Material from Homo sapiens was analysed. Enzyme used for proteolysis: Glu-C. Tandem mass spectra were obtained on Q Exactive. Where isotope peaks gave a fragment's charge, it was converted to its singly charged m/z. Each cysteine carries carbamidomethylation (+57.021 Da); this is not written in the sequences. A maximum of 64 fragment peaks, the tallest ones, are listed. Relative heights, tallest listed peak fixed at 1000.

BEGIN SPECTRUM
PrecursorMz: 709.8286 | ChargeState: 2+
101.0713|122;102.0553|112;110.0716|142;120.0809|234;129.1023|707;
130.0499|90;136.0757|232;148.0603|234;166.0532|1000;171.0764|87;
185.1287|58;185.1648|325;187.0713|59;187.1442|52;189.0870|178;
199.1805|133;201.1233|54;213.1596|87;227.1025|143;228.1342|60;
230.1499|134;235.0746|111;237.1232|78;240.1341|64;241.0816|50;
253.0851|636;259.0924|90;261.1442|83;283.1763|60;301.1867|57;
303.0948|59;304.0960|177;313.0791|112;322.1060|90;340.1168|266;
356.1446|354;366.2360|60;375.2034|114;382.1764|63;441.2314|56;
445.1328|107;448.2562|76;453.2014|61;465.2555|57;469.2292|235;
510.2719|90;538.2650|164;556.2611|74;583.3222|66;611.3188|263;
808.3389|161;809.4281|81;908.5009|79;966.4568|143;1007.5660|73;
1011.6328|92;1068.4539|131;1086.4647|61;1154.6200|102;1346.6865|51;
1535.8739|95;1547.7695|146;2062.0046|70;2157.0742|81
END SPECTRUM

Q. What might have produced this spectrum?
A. TKAFYPEEISSM[Oxidation] 99%

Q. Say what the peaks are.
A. 102.0553 = immonium E, 120.0809 = immonium F, 136.0757 = immonium Y, 166.0532 = y1+, 189.0870 = y2-CH4SO+, 230.1499 = b2+, 235.0746 = y2-H2O+, 253.0851 = y2+, 283.1763 = b3-H2O+, 301.1867 = b3+, 322.1060 = y3-H2O+, 340.1168 = y3+, 356.1446 = PEE internal, 382.1764 = AFY internal, 448.2562 = b4+, 453.2014 = y4+, 469.2292 = PEEI internal, 510.2719 = KAFY internal, 556.2611 = PEEIS internal, 583.3222 = a5+, 611.3188 = b5+, 808.3389 = y7+, 966.4568 = b8+

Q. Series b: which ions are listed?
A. b2, b3, b4, b5 and b8.

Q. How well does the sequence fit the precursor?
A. theoretical_mz=709.8290; error=-0.6 ppm.

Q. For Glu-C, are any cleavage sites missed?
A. 2 left uncut: after E7 and E8.

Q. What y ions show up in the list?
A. y1, y2, y3, y4 and y7.